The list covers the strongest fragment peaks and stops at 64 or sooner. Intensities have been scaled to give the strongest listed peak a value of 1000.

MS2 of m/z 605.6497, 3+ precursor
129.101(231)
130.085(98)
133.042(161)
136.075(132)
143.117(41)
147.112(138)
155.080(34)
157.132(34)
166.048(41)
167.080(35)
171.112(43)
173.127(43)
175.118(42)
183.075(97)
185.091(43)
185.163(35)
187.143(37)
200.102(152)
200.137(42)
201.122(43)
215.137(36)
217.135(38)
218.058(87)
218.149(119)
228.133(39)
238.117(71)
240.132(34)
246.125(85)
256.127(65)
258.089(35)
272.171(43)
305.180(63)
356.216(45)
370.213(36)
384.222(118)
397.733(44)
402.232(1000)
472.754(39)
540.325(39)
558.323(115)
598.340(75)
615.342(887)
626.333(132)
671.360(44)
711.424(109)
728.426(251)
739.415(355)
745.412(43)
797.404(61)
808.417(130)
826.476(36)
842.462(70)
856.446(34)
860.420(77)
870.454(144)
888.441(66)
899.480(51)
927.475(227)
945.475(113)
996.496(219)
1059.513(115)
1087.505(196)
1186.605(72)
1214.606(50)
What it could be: {"AQGGRGVLMGC[Carbamidomethyl]IGGVPSAK": 0.99}
Chemical formula: C75H131N25O23S2; Precursor mass error: -1.0 ppm; Bonds covered: 12 of 18; Measured neutral mass: 1813.927 Da; Residues the ladder does not order: A1-Q2, G3-V7, G14-V15
Peak annotations: y1-H2O 129.101 | y1-NH3 130.085 | immonium C(cam) 133.042 | internal-IG-CO 143.117 | y1 147.112 | internal-PS-H2O 167.080 | internal-IG 171.112 | b2-NH3 183.075 | internal-PS 185.091 | b2 200.102 | y2-H2O 200.137 | y2-NH3 201.122 | internal-GC[Carbamidomethyl] 218.058 | y2 218.149 | internal-IGG 228.133 | internal-PSA-H2O 238.117 | internal-PSA 256.127 | y3 305.180 | b8++ 370.213 | y4-H2O 384.222 | y4 402.232 | y6 558.323 | a7 598.340 | y7 615.342 | b7 626.333 | a8 711.424 | y8 728.426 | b8 739.415 | y17++ 808.417 | a9 842.462 | b9 870.454 | a10 899.480 | b10 927.475 | y10 945.475 | a11 1059.513 | b11 1087.505

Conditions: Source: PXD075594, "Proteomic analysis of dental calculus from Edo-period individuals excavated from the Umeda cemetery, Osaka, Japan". The sample: organism: Homo sapiens; material: dental calculus (archaeological). Digestion: trypsin. The instrument was Q Exactive Plus, and the fragmentation method was HCD.